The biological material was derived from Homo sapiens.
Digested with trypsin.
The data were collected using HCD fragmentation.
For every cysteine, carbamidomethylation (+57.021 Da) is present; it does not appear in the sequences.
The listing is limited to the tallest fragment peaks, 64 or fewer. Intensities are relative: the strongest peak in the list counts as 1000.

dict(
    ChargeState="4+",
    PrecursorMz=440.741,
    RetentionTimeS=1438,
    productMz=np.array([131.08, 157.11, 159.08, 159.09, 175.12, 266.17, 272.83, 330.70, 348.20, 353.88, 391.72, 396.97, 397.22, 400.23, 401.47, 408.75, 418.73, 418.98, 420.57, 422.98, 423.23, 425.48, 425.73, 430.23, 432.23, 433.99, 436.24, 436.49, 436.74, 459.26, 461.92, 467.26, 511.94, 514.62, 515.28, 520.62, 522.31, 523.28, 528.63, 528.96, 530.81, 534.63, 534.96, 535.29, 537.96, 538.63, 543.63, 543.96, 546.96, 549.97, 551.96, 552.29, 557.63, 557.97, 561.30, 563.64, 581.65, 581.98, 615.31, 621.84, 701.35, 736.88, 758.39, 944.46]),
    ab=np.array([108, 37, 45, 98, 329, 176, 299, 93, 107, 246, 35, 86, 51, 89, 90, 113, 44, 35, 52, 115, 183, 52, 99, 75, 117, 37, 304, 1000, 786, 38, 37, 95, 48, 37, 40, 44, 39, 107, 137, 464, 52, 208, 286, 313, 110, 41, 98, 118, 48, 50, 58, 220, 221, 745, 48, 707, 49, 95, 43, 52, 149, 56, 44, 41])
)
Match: ASWRAEKDRESLRR (confidence 0.98)
PTMs: none; Formula: C73H122N28O23; Matched intensity: 56%; Stretches of unproven order: W3-R4, A5-E6, K7-D8, S11-R13
Explained peaks:
precursor-NH3^4: 436.49
precursor-NH3^4+i: 436.74
y13^3: 563.64
y1: 175.12
precursor-H2O^4: 436.24
y6^3: 272.83
y12^3+i: 534.96
y8^3: 353.88
y12^3: 534.63
y13^4+i: 423.23
y4^2: 266.17
b6: 701.35
y13^4: 422.98
y6^2: 408.75
a2: 131.08
imm. W: 159.09
y5^2: 330.70
y6-NH3^2: 400.23
y10-NH3^2: 621.84
y10^3: 420.57
b2: 159.08
b10^2: 615.31
b8: 944.46
y1-H2O: 157.11